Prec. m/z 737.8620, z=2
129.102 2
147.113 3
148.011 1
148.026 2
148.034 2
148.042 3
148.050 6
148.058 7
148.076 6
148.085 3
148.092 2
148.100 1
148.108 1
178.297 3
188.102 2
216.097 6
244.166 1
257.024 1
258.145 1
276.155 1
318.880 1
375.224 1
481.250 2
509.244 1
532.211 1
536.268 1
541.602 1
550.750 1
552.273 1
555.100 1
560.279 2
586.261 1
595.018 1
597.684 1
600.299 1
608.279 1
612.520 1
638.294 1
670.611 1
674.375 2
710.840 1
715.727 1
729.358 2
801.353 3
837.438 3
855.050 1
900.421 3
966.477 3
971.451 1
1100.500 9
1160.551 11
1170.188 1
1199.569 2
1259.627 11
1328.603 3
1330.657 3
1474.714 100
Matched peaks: y1 = 147.113 | y2 = 276.155 | y3 = 375.224 | y6 = 674.375 | y7 = 837.438 | y8 = 966.477 | y9^2+ = 552.273 | y10 = 1160.551 | y11 = 1259.627 | y12 = 1330.657 | b2 = 216.097 | b5 = 509.244 | b6 = 638.294 | b7 = 801.353 | b8 = 900.421 | b9 = 971.451 | b10 = 1100.500 | b10^2+ = 550.750 | b11 = 1199.569 | b11^2+ = 600.299 | b12 = 1328.603 | y1-H2O = 129.102 | y2-H2O = 258.145 | a2 = 188.102 | a5 = 481.250 | parent-NH3^2+ = 729.358 | parent = 1474.714
First choice: (+57.02)-SAVGHEYVAEVEK - 0.75
Measured neutral mass: 1473.709 Da

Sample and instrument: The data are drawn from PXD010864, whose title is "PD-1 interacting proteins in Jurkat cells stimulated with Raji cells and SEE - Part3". The origin of the sample is Homo sapiens. Conditions of this sample: strain: Jurkat T cells with Raji B cells; material: cell lysate; extract: Strep-Tactin affinity purification of PD-1 complexes. Enzyme: trypsin. Which instrument? Orbitrap Fusion Lumos. Where isotope peaks gave a fragment's charge, it was converted to its singly charged m/z.